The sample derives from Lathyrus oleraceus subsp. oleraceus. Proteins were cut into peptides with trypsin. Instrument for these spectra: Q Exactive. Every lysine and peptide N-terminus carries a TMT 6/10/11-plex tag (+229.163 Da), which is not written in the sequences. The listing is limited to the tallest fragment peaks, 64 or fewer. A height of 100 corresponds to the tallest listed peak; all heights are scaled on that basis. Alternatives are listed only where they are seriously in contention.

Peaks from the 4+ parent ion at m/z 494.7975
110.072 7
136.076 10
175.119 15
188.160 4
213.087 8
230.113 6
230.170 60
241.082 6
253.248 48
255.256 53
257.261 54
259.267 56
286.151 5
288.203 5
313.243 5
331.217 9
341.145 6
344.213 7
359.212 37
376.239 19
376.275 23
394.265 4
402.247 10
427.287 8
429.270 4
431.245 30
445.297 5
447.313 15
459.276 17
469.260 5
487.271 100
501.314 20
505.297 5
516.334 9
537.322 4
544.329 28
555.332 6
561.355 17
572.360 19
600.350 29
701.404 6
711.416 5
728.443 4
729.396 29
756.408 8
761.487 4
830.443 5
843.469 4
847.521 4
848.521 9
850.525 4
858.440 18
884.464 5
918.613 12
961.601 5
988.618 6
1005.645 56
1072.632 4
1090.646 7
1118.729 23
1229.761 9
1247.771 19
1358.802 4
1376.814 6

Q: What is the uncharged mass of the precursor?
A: Subtract 1.00728 from the m/z and multiply the result by 4: 1975.161 Da.

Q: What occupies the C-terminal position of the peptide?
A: K, that is, lysine.

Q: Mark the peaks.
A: {"y1 +K": 376.275, "y2 +A": 447.313, "y3 +N": 561.355, "y4 +K": 918.613, "y5 +S": 1005.645, "y6 +L": 1118.729, "y7 +E": 1247.771, "y8 +E": 1376.814, "b1 +E": 359.212, "b2 +Q": 487.271, "b3 +I": 600.350, "b4 +E": 729.396, "b5 +E": 858.440, "y3-17": 544.329, "y5-17": 988.618, "y7-18": 1229.761, "y8-18": 1358.802, "b2-18": 469.260, "a1": 331.217, "a2": 459.276, "a3": 572.360, "a4": 701.404, "a5": 830.443, "internal-SK-18": 427.287, "internal-SK": 445.297, "cleaved tag": 230.170}

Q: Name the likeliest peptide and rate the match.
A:
1. EQIEELSKNAK (confidence 99%)

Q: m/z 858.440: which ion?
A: The ion at m/z 858.440 is b5, corresponding to the first 5 residues (EQIEE), charge 1+.

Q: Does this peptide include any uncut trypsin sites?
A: 1 altogether: after K8.

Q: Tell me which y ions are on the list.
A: y1, y2, y3, y4, y5, y6, y7 and y8.